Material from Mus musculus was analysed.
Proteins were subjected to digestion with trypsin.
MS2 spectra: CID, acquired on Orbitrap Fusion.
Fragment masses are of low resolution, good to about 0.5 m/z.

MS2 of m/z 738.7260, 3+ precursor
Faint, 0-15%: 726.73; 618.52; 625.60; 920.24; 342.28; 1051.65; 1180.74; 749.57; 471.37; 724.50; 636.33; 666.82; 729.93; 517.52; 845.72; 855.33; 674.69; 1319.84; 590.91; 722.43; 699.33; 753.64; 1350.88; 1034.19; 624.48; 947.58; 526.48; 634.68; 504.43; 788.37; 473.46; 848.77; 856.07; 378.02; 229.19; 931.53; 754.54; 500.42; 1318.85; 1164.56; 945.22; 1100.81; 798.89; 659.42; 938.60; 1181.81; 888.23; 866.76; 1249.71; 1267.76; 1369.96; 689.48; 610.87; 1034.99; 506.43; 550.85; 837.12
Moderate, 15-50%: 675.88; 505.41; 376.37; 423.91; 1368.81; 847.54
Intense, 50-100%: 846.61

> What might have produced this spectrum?
[TMT6plex]-EIYSDTLESTPMLEK[TMT6plex]
Est. probability: 99%

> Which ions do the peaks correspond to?
y5 846.61, b10-H2O 2+ 675.88, y2 505.41, y1 376.37, y5 2+ 423.91, b10 1368.81, y5 13C 847.54, y3 618.52, b9-H2O 2+ 625.60, b7 1051.65, b8 1180.74, y4 749.57, b11-H2O 2+ 724.50, b8 2+ 590.91, b4 722.43, y6 947.58, b7 2+ 526.48, b6 938.60, b8 13C 1181.81, b9-H2O 1249.71, b9 1267.76, b10 13C 1369.96, y10 2+ 689.48, y2 13C 506.43

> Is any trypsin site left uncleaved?
Missed cleavages: none.

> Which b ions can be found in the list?
b4, b6, b7, b8, b9 and b10.